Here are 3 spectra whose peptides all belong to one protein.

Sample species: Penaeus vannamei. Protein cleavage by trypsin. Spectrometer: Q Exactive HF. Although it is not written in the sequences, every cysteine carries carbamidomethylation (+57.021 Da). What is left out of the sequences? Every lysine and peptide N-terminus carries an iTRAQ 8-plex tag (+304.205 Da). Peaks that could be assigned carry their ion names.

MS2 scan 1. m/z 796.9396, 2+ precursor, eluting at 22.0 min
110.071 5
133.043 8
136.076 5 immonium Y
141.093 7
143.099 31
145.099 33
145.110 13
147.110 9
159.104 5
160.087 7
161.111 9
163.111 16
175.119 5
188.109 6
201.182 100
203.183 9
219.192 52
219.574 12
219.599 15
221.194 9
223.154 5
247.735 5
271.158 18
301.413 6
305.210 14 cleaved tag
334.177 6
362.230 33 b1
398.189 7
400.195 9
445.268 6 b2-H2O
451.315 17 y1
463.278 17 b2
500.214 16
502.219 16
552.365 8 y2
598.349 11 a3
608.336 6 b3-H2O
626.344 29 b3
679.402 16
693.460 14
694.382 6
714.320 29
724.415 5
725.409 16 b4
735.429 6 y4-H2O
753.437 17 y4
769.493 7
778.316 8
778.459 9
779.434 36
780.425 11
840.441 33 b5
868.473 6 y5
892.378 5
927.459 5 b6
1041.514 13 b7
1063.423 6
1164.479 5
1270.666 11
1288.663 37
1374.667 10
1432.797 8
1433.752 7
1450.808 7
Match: GTYVDSNTK
How sure: confident, 99%

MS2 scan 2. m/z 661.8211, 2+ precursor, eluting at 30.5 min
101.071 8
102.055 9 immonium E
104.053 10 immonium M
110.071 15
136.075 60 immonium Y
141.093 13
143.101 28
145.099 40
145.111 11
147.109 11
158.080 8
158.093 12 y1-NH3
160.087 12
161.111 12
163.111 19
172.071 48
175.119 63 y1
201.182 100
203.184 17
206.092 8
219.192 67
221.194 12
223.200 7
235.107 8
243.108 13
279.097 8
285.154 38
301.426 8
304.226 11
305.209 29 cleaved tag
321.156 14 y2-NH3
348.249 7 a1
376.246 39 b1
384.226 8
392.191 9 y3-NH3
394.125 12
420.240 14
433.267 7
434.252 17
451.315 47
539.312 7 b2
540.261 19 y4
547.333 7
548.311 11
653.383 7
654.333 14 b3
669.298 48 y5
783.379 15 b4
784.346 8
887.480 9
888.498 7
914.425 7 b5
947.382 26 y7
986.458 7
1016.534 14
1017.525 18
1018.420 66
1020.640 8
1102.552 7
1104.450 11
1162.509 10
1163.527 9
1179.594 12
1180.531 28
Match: AYDEMAYR
How sure: confident, 99%

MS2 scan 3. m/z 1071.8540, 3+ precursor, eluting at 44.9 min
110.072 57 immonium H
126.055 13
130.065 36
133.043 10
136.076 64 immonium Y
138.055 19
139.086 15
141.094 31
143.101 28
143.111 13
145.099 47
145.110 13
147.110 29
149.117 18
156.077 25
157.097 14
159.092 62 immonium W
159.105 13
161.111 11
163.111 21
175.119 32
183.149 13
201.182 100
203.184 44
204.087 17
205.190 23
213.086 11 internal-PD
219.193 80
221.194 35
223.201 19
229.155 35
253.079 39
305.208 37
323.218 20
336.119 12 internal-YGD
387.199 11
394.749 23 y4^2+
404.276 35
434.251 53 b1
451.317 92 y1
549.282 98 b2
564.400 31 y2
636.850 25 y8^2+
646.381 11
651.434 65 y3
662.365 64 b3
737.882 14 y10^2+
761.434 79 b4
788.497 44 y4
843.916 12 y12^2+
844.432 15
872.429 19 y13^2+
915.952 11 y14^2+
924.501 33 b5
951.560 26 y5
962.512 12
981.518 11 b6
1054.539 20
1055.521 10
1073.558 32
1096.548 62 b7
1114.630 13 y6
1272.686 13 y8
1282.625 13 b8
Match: EDIVYGDWTSGPDSDGTYYHSLK
How sure: confident, 99%

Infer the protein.
Putative cleft lip and palate transmembrane protein 1-like (C7M84_004610, A0A3R7PMI9).

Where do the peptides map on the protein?
EDIVYGDWTSGPDSDGTYYHSLK (113-135), GTYVDSNTK (447-455), AYDEMAYR (456-463).

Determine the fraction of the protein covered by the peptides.
The peptides cover 40 of the 623 residues, i.e. 6%.